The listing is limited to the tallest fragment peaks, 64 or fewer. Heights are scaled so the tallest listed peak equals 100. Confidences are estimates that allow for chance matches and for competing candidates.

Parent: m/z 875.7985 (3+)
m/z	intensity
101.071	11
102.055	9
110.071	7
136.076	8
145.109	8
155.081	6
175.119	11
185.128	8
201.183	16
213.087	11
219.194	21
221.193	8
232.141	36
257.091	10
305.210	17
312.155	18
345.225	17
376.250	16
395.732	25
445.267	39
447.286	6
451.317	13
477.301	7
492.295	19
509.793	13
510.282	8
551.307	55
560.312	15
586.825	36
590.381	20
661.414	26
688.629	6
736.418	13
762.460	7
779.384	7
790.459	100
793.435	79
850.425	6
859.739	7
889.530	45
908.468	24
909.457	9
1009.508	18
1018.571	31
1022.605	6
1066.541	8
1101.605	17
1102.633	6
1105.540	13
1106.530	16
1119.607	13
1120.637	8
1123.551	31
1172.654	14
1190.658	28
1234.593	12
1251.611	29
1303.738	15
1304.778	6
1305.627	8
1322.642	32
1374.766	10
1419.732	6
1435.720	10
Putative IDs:
- [iTRAQ8plex]-ATLAEVETALAQNTDGPFFLGR (0.99)
Modifications: an iTRAQ 8-plex tag on the N-terminus
Error: -0.6 ppm
Matched intensity: 67%
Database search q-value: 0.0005
Protein match: Glutathione S-transferase (PTTT1_LOCUS6685, A0A8J9X3F9)
Position in protein: 302-323
Species: Phaeodactylum tricornutum
Order not shown by the fragments: P17-F18
Explained peaks:
101.071	11	immonium Q
102.055	9	immonium E
110.071	7	unknown
136.076	8	unknown
145.109	8	unknown
155.081	6	int GP
175.119	11	y1
185.128	8	int LA
201.183	16	unknown
213.087	11	unknown
219.194	21	unknown
221.193	8	unknown
232.141	36	y2
257.091	10	unknown
305.210	17	cleaved tag
312.155	18	unknown
345.225	17	y3
376.250	16	b1
395.732	25	unknown
445.267	39	unknown
447.286	6	unknown
451.317	13	unknown
477.301	7	b2
492.295	19	y4
509.793	13	unknown
510.282	8	unknown
551.307	55	unknown
560.312	15	unknown
586.825	36	unknown
590.381	20	b3
661.414	26	b4
688.629	6	unknown
736.418	13	y6
762.460	7	unknown
779.384	7	unknown
790.459	100	b5
793.435	79	y7
850.425	6	unknown
859.739	7	unknown
889.530	45	b6
908.468	24	y8
909.457	9	y17-H2O++
1009.508	18	y9
1018.571	31	b7
1022.605	6	unknown
1066.541	8	y20-NH3++
1101.605	17	b8-H2O
1102.633	6	unknown
1105.540	13	y10-H2O
1106.530	16	y10-NH3
1119.607	13	b8
1120.637	8	unknown
1123.551	31	y10
1172.654	14	b9-H2O
1190.658	28	b9
1234.593	12	y11-NH3
1251.611	29	y11
1303.738	15	b10
1304.778	6	unknown
1305.627	8	y12-NH3
1322.642	32	y12
1374.766	10	b11
1419.732	6	unknown
1435.720	10	y13

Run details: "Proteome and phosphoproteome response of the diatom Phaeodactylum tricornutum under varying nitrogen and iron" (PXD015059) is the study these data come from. The sample was prepared from Phaeodactylum tricornutum. Sample details: material: cells. Proteolysis: trypsin. Acquisition was done on LTQ Orbitrap Velos.